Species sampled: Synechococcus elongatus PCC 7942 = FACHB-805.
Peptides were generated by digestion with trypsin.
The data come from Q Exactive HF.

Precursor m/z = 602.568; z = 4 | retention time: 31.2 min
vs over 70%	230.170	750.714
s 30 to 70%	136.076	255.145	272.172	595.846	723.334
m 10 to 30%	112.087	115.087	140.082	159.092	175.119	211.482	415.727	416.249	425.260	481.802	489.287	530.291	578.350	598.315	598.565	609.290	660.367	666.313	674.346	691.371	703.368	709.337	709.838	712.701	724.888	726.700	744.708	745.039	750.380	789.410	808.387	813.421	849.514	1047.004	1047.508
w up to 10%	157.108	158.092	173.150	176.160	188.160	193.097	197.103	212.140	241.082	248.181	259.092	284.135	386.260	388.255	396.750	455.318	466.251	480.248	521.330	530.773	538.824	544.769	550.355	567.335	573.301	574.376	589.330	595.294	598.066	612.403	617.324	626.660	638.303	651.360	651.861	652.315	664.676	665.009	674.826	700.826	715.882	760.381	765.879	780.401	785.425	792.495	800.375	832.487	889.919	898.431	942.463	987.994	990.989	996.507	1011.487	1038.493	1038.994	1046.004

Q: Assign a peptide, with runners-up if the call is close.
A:
#1 [TMT6plex]-WNSGREEEGGNLGYK[TMT6plex]PR (99%)

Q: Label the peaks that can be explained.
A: y1 175.119; y2 272.172; y4 792.495; y4++ 396.750; y5 849.514; y5++ 425.260; y6++ 481.802; y7++ 538.824; y8++ 567.335; y9++ 595.846; y10++ 660.367; y11++ 724.888; y12++ 789.410; y15+++ 626.660; y16++ 996.507; y16+++ 664.676; b1 416.249; b2 530.291; b3 617.324; b4 674.346; b5++ 415.727; b6++ 480.248; b7++ 544.769; b8++ 609.290; b10++ 666.313; b11++ 723.334; b13++ 808.387; b14++ 889.919; b15+++ 712.701; y1-H2O 157.108; y1-NH3 158.092; y2-NH3 255.145; y3-NH3 612.403; y5-NH3 832.487; y10-H2O++ 651.360; y11-H2O++ 715.882; y12-H2O++ 780.401; y16-NH3++ 987.994; b5-NH3 813.421; b6-NH3 942.463; a1 388.255; a3 589.330; prec-H2O++++ 598.066; prec-NH3++++ 598.315; EE-H2O internal 241.082; EE internal 259.092; K[TMT6plex]P internal 455.318; YK[TMT6plex] internal 521.330; GYK[TMT6plex] internal 578.350; immonium R-NH3 112.087; immonium Y 136.076; immonium W 159.092; whole tag 230.170; prec-NH3++++ isotope 598.565; y10-H2O++ isotope 651.861; y16+++ isotope 665.009

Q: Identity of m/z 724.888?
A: The annotation at m/z 724.888 is y11++, which stands for the last 11 residues (EEGGNLGYKPR), charge 2+.

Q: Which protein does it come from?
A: Glutamine synthetase (Synpcc7942_2156, Q31L83), residues 161 to 177 (not unique: other genes encoding it, 2).